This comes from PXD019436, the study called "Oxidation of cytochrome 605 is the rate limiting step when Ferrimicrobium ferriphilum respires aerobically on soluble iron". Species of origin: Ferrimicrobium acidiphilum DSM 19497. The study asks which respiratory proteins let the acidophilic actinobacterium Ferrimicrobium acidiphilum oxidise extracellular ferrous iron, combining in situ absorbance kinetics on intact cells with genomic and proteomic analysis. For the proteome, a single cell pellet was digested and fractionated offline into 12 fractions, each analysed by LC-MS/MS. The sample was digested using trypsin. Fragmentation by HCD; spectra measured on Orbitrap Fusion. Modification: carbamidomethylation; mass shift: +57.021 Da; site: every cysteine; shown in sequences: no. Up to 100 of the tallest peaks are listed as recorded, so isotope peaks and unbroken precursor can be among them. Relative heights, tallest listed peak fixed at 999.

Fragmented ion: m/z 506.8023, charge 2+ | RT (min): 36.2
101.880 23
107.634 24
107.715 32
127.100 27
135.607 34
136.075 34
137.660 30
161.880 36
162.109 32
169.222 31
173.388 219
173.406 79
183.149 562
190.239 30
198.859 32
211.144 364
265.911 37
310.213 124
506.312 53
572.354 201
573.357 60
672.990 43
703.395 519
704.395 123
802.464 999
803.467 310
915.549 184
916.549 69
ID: PIVMGILNR
Confidence: 99%
Runners-up: nothing close
PTMs: none | Molecular formula: C45H81N13O11S | Calculated monoisotopic mass: 1011.5899 Da | Mass error: +0.1 ppm | Share of listed intensity explained: 82% | Cleavages seen: 4 of 8 | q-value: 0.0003 | Protein match: Dihydropteroate synthase (folP2, A0A0D8FU35) | Measured neutral mass: 1011.590 Da | Stretches of unproven order: G5-R9
Peaks accounted for: 572.354: y(5) | 703.395: y(6) | 802.464: y(7) | 915.549: y(8) | 211.144: b(2) | 310.213: b(3) | 183.149: a(2) | 573.357: y(5) isotope | 704.395: y(6) isotope | 803.467: y(7) isotope | 916.549: y(8) isotope